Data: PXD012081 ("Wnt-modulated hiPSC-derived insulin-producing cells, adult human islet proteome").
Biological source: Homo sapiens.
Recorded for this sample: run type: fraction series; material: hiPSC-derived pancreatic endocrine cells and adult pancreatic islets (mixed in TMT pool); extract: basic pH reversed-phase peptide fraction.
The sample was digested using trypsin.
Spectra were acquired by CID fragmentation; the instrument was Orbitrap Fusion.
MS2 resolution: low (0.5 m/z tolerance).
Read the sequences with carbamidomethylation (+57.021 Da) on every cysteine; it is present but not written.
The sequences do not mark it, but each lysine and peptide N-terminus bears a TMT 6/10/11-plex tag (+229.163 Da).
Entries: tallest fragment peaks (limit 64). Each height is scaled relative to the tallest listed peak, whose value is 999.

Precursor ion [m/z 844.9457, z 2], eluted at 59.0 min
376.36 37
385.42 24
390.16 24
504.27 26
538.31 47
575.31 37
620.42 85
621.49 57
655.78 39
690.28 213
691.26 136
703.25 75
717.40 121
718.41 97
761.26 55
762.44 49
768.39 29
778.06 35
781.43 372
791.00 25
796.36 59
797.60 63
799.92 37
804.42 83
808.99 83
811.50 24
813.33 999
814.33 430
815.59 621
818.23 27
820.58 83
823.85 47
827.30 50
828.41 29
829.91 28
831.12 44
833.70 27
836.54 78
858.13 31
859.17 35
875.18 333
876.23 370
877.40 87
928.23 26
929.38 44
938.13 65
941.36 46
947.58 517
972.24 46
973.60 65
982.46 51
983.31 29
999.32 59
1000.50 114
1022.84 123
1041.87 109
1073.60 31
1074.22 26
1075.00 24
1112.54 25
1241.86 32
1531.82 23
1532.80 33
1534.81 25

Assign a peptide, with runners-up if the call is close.
CNADANPPPFK, confident

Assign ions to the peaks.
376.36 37 y1
385.42 24 ?
390.16 24 b1
504.27 26 b2
538.31 47 ?
575.31 37 b3
620.42 85 y3
621.49 57 ?
655.78 39 ?
690.28 213 b4
691.26 136 ?
703.25 75 ?
717.40 121 y4
718.41 97 ?
761.26 55 b5
762.44 49 ?
768.39 29 ?
778.06 35 ?
781.43 372 ?
791.00 25 ?
796.36 59 ?
797.60 63 ?
799.92 37 ?
804.42 83 ?
808.99 83 ?
811.50 24 ?
813.33 999 ?
814.33 430 ?
815.59 621 ?
818.23 27 ?
820.58 83 ?
823.85 47 ?
827.30 50 ?
828.41 29 ?
829.91 28 ?
831.12 44 ?
833.70 27 ?
836.54 78 ?
858.13 31 ?
859.17 35 ?
875.18 333 b6
876.23 370 ?
877.40 87 ?
928.23 26 ?
929.38 44 ?
938.13 65 ?
941.36 46 ?
947.58 517 ?
972.24 46 b7
973.60 65 ?
982.46 51 y7-NH3
983.31 29 y7-NH3 13C
999.32 59 ?
1000.50 114 ?
1022.84 123 ?
1041.87 109 ?
1073.60 31 ?
1074.22 26 ?
1075.00 24 ?
1112.54 25 ?
1241.86 32 ?
1531.82 23 ?
1532.80 33 ?
1534.81 25 ?